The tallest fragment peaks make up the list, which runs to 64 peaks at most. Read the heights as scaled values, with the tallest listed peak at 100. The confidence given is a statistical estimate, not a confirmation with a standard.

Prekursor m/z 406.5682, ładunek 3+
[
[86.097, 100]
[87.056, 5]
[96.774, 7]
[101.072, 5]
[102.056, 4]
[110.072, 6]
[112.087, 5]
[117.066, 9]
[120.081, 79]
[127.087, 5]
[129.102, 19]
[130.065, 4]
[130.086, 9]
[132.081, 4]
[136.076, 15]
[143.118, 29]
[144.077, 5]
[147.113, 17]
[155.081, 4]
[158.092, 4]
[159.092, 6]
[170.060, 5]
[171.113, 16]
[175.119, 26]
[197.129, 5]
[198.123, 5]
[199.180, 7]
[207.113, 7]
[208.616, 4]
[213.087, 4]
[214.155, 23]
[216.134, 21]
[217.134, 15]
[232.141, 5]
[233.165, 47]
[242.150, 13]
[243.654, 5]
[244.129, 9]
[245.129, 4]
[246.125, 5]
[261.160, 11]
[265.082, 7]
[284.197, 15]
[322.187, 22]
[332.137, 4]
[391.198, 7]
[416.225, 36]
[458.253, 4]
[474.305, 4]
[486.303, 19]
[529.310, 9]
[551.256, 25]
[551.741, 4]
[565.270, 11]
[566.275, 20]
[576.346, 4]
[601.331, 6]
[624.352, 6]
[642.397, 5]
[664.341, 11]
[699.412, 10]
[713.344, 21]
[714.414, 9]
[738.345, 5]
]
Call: (+57.02)-SVFIIDPNKK
P(correct): 0.70
Close rivals: n/a
Precursor neutral mass: 1216.683 Da
Assignments:
* 86.097 = Imm-L/I
* 87.056 = Imm-N
* 117.066 = a1
* 120.081 = Imm-F
* 129.102 = y1-H2O
* 130.086 = y1-NH3
* 147.113 = y1
* 216.134 = a2
* 243.654 = y4++
* 244.129 = b2
* 391.198 = b3
* 486.303 = y4
* 601.331 = y5
* 714.414 = y6

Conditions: The proteins were cleaved with trypsin. How were the spectra acquired? On Q Exactive, using HCD.